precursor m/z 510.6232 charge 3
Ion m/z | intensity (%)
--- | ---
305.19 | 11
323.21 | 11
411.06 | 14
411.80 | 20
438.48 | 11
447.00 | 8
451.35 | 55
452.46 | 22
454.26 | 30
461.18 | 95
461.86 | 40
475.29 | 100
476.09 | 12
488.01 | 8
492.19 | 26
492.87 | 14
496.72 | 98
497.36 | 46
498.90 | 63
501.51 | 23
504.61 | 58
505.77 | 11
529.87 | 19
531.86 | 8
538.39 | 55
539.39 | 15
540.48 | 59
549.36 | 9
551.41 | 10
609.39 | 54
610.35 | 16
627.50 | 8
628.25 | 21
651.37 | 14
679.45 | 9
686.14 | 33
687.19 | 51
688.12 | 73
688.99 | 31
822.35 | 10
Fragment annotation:
y3^2 305.19
b5^2 411.80
y1 451.35
y1 isotope 452.46
b6^2 461.18
b7-H2O^2 488.01
b7^2 496.72
parent-H2O^3 504.61
y2 538.39
y2 isotope 539.39
b8^2 540.48
y3 609.39
y3 isotope 610.35
b3 651.37
b5 822.35
Best match: (tmtpro)-C(cam)SVNGVASK(tmtpro)
Posterior probability: 99%
Formula: C52[13C]14H114N14[15N]4O20S
Calculated mass: 1528.8529 Da
Matched intensity: 46%
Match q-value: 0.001
From protein: Methylcrotonoyl-CoA carboxylase subunit alpha, mitochondrial (MCCC1, Q96RQ3)
Protein positions: 600-608
Observed mass: 1528.848 Da
Residues the ladder does not order: C1-V3, N4-G5

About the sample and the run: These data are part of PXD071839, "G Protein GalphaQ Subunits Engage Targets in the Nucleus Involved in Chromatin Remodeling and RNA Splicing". The sample under study is from Homo sapiens. Sample conditions: strain: HEK293A; material: cells; extract: streptavidin pulldown of biotinylated proteins; multiplexed conditions: Galphaq(Q209L)-TurboID, Galphaq(wild type)-TurboID, TurboID-CaaX control. The proteins underwent trypsin digestion. Precursors were fragmented using CID; instrument: Orbitrap Fusion. Fragments were measured at unit resolution, so match them within 0.5 m/z.